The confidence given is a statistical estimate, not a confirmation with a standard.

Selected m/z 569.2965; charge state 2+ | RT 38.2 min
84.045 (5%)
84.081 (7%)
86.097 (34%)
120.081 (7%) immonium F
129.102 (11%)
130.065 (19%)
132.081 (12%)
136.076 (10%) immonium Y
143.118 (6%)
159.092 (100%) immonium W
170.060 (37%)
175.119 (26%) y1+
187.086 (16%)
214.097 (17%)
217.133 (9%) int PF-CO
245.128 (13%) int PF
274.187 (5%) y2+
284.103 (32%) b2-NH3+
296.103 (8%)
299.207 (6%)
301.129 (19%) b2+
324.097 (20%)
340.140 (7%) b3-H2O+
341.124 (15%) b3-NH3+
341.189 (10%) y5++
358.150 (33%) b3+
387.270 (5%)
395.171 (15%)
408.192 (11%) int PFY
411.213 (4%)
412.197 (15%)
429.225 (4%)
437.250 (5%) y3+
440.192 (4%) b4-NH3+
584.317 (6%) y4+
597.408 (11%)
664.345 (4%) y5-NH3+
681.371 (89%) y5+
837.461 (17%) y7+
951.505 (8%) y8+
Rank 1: WNGVPFYVR
Probability correct: 0.99
Modifications: none
Calculated monoisotopic mass: 1136.5767 Da
Intensity explained: 63%
Protein match: Glucose-6-phosphate 1-dehydrogenase (zwf, B6ERV7)
Protein's organism: Aliivibrio salmonicida
Stretches of unproven order: none

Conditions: The sample is from Aliivibrio salmonicida LFI1238. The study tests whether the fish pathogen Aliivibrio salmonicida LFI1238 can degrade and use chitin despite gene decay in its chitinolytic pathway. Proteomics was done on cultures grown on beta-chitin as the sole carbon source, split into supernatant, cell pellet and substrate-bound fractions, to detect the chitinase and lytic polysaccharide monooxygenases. The sample was digested using trypsin. Spectra from Q Exactive, fragmentation method HCD.